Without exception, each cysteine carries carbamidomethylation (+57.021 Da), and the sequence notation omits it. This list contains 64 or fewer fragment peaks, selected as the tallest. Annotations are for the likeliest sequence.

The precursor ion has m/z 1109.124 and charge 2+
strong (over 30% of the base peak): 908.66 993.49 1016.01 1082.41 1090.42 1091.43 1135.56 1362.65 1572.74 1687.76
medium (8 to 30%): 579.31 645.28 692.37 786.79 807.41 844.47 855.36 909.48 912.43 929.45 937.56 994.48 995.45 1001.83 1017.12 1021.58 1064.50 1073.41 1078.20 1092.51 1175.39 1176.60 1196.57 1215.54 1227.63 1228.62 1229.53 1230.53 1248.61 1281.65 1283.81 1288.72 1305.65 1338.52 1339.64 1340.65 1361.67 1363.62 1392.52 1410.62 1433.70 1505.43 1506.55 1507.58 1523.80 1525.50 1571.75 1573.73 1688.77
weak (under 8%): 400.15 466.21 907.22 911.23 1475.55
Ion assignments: 466.21 y(4), 579.31 y(5), 645.28 b(6), 692.37 y(6), 786.79 y(15)(2+), 807.41 y(7), 844.47 y(16)(2+), 855.36 b(8), 912.43 b(9), 937.56 y(18)(2+), 1001.83 y(19)(2+), 1021.58 y(9), 1064.50 b(11)-H2O, 1082.41 b(11), 1135.56 y(10), 1196.57 b(12), 1248.61 y(11), 1305.65 y(12), 1362.65 y(13), 1363.62 y(13) iso1, 1392.52 b(14)-H2O, 1410.62 b(14), 1525.50 b(15), 1572.74 y(15), 1573.73 y(15) iso1, 1687.76 y(16), 1688.77 y(16) iso1
Shortlist:
#1 TLESVDPLGGLNTIDILTAIR(+6) [very high, 99%]
Bonds covered: 13 of 20 | Protein match: Dynamin-1-like protein (DNM1L, O00429) | Location: 377-397 | Species: Homo sapiens | Measured neutral mass: 2216.233 Da

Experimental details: The origin of the sample is Homo sapiens. Sample conditions: strain: 293T; material: cell lysate; extract: streptavidin affinity purification. Protein digestion was performed with trypsin. Acquired on LTQ Orbitrap Velos. Low-resolution MS/MS; allow 0.5 m/z on fragment masses.